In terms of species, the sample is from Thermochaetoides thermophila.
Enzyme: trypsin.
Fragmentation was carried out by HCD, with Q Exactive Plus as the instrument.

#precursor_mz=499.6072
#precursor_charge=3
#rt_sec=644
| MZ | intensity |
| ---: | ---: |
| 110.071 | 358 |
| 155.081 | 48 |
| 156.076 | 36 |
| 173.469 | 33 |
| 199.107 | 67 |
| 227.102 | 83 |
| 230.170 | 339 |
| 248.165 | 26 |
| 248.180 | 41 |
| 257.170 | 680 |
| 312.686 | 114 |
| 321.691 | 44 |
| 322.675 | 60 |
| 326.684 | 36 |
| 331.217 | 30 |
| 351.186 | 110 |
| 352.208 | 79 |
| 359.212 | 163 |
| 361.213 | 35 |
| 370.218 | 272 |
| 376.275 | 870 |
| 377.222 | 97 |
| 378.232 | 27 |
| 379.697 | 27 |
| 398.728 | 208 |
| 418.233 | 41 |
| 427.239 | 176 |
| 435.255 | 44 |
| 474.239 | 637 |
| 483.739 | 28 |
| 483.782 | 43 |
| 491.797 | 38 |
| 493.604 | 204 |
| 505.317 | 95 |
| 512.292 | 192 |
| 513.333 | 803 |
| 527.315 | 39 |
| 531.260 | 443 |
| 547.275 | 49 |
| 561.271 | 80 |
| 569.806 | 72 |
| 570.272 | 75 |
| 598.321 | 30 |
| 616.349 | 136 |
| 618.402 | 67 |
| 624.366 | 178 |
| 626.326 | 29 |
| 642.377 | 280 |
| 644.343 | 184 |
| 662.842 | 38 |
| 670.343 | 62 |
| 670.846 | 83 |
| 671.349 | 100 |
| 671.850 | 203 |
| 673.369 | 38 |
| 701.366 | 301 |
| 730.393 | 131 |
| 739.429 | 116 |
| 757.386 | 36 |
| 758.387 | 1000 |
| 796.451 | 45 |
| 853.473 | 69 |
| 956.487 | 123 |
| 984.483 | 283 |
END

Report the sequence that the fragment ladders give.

The 3+ precursor ion, m/z 499.6072, has neutral mass 1495.800 Da.

y ladder, read from the C-terminal end, beginning with water plus a proton (19.018):
y1 376.275: +357.257 = K(+229.16)
y2 513.333: +137.058 = H
y3 642.377: +129.044 = E
y4 739.429: +97.052 = P
y5 796.451: +57.022 = G
y6 853.473: +57.022 = G
What remains between the final y ion and the whole peptide (MH+)? 643.33 = an unassigned stretch

Starting from a proton (1.007), the b series reads from the N-terminus:
b1 359.212: +358.205 = E with the terminal +229.16
b2 474.239: +115.027 = maybe D
b3 531.260: +57.021 = G
b4 644.343: +113.083 = L/I
b5 701.366: +57.023 = G
b6 758.387: +57.021 = G
b8 984.483: +226.096 = a gap that may be E + P (this step gives no order)
Difference between MH+ less water and the last b ion: 494.31 = a gap that may be H + K(+229.16) (this step gives no order)

So far the sequence reads [TMT6plex]-E(115.027 Da)GLGGPEHK[TMT6plex], with masses in place of the unread parts. I and L are not distinguished.

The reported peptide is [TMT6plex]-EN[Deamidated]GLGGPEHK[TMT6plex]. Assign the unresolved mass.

The gap of 115.027 is N[Deamidated], calculated 115.027.
Calculated mass 1495.804 Da; observed 1495.800 Da.

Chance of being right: 0.99
Fragment assignments: 376.275 is y(1); 513.333 is y(2); 257.170 is y(2)^2; 642.377 is y(3); 321.691 is y(3)^2; 739.429 is y(4); 370.218 is y(4)^2; 796.451 is y(5); 398.728 is y(5)^2; 853.473 is y(6); 427.239 is y(6)^2; 483.782 is y(7)^2; 512.292 is y(8)^2; 569.806 is y(9)^2; 359.212 is b(1); 474.239 is b(2); 531.260 is b(3); 644.343 is b(4); 701.366 is b(5); 758.387 is b(6); 984.483 is b(8); 561.271 is b(9)^2; 624.366 is y(3)-H2O; 312.686 is y(3)-H2O^2; 361.213 is y(4)-H2O^2; 418.233 is y(6)-H2O^2; 331.217 is a(1); 616.349 is a(4); 673.369 is a(5); 730.393 is a(6); 956.487 is a(8); 493.604 is parent-H2O^3; 155.081 is int. GP; 199.107 is int. PE-CO; 227.102 is int. PE; 110.071 is Imm-H; 230.170 is cleaved tag